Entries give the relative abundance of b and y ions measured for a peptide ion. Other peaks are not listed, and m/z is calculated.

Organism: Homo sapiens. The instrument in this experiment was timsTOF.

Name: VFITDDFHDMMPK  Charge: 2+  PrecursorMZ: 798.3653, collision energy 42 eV
244.166=1000 (y2)
247.144=645 (b2)
360.228=691 (b3)
375.206=725 (y3)
461.276=517 (b4)
506.247=429 (y4)
576.303=537 (b5)
621.273=966 (y5)
691.330=242 (b6)
758.332=953 (y6)
838.398=429 (b7)
905.401=873 (y7)
975.457=463 (b8)
1020.428=604 (y8)
1090.484=450 (b9)
1135.455=295 (y9)
1221.525=60 (b10)
1236.502=470 (y10)
1349.586=483 (y11)
1352.565=383 (b11)

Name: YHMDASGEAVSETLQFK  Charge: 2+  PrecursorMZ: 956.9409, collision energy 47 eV
294.181=743 (y2)
301.130=381 (b2)
422.240=717 (y3)
432.170=788 (b3)
535.324=469 (y4)
547.197=566 (b4)
618.234=1000 (b5)
636.372=460 (y5)
765.414=319 (y6)
852.446=487 (y7)
891.330=796 (b8)
1061.436=310 (b10)
1208.616=186 (y11)
1295.648=584 (y12)
1366.685=195 (y13)
1491.642=89 (b14)

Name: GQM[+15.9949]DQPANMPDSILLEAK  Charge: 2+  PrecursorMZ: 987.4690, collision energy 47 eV
333.123=1000 (b3)
448.150=383 (b4)
576.208=537 (b5)
744.298=315 (b7)
985.556=235 (y9)
1116.597=658 (y10)
1398.730=530 (y13)

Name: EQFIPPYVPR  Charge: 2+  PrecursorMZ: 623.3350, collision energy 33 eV
258.108=1000 (b2)
405.177=844 (b3)
518.261=321 (b4)
631.356=844 (y5)
712.366=248 (b6)
728.409=670 (y6)
841.493=395 (y7)
875.430=542 (b7)
1071.551=404 (b9)

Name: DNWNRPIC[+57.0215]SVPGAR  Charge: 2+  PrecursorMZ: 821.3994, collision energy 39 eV
400.230=915 (y4)
586.331=695 (y6)
686.300=659 (b5)
896.437=451 (b7)
956.498=1000 (y9)
1143.500=634 (b9)
1242.568=354 (b10)

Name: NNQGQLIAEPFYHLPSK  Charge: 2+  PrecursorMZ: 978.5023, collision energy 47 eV
331.198=1000 (y3)
542.232=556 (b5)
581.341=222 (y5)
655.316=641 (b6)
744.404=624 (y6)
768.400=453 (b7)
839.437=231 (b8)
988.525=154 (y8)
1117.568=393 (y9)
1188.605=735 (y10)
1625.807=496 (b14)